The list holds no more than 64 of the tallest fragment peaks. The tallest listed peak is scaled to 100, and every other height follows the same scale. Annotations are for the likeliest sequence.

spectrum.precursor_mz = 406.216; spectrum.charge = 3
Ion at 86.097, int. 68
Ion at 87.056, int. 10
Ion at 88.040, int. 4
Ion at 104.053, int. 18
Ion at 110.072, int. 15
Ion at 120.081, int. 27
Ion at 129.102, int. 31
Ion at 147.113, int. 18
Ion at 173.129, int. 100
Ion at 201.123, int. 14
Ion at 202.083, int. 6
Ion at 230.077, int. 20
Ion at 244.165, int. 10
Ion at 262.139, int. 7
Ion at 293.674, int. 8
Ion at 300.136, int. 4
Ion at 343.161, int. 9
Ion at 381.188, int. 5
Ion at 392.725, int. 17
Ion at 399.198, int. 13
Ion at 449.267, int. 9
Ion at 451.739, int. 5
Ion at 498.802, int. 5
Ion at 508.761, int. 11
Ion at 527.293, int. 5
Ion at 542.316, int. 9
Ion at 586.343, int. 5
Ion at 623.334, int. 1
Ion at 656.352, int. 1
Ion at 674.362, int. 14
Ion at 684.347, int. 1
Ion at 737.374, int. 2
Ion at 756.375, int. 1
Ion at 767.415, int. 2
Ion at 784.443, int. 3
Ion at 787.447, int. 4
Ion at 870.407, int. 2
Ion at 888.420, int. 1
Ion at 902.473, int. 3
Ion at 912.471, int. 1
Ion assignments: immonium L/I at 86.097, immonium N at 87.056, immonium D at 88.040, immonium H at 110.072, immonium F at 120.081, y1-H2O at 129.102, y1 at 147.113, a2 at 173.129, b2 at 201.123, int. ND-CO at 202.083, int. ND at 230.077, y2 at 262.139, int. IND at 343.161, y3-H2O at 381.188, y3 at 399.198, y7++ at 451.739, y8++ at 508.761, y4 at 527.293, y5-H2O at 656.352, y5 at 674.362, y6 at 787.447, y7 at 902.473
Proposed peptide: SINDIFKHDK
Estimated probability: 0.99
Mods: none
Theoretical neutral mass: 1215.6248 Da
Cleavages seen: 8 of 9
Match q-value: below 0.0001
Protein: AT-rich interactive domain-containing protein 5B (Arid5b, Q8BM75)
Location: 768-777
Taxon: Mus musculus
Measured neutral mass: 1215.626 Da
Order not shown by the fragments: S1-I2

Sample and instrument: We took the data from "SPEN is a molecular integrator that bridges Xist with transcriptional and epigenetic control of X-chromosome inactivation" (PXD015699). The sample comes from Mus musculus. The sample: material: nuclear extract; extract: GFP-trap immunoprecipitate. The protein sample was treated with trypsin for digestion. Instrument and fragmentation method: Q Exactive HF-X, HCD.